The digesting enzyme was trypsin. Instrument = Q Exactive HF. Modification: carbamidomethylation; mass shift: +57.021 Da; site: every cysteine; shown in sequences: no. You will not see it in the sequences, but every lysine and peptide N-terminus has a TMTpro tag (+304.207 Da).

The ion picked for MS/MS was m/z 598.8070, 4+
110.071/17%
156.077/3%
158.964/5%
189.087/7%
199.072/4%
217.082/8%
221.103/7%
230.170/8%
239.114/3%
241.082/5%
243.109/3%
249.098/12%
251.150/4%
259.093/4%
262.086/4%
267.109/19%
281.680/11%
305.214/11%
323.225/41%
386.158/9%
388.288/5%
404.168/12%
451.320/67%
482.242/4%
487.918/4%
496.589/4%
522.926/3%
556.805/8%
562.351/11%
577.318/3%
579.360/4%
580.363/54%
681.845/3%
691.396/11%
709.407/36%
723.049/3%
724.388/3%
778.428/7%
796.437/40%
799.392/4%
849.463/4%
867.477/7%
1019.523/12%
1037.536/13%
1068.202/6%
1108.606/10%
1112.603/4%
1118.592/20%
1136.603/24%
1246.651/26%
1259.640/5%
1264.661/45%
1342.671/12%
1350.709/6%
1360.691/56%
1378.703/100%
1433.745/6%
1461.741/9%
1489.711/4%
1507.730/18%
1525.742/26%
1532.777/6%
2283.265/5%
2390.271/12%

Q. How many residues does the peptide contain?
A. Number of residues: 15.

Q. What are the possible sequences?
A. EHHLSEVQNM[Oxidation]ASEEK (confident, 99%)

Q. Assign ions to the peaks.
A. [(1378.70, "b9"), (451.32, "y1"), (1360.69, "b9-H2O"), (580.36, "y2"), (1264.66, "b8"), (796.44, "y4"), (709.41, "y3"), (1525.74, "b10"), (1246.65, "b8-H2O"), (1136.60, "b7"), (1118.59, "b7-H2O"), (1507.73, "b10-H2O"), (110.07, "imm(H)"), (1037.54, "b6"), (1019.52, "b6-H2O"), (305.21, "whole tag"), (691.40, "y3-H2O"), (562.35, "y2-H2O"), (281.68, "y2-H2O^2+"), (1108.61, "a7"), (1461.74, "b10-CH4SO"), (217.08, "int(SE)"), (867.48, "y5"), (778.43, "y4-H2O"), (189.09, "int(SE-CO)"), (1350.71, "a9"), (1532.78, "b11-CH4SO"), (241.08, "int(EE-H2O)"), (262.09, "int(NM[Oxidation])"), (199.07, "int(SE-H2O)"), (251.15, "int(HL)"), (849.46, "y5-H2O"), (259.09, "int(EE)"), (243.11, "int(QN)")]

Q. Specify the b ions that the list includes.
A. b6, b7, b8, b9 and b10.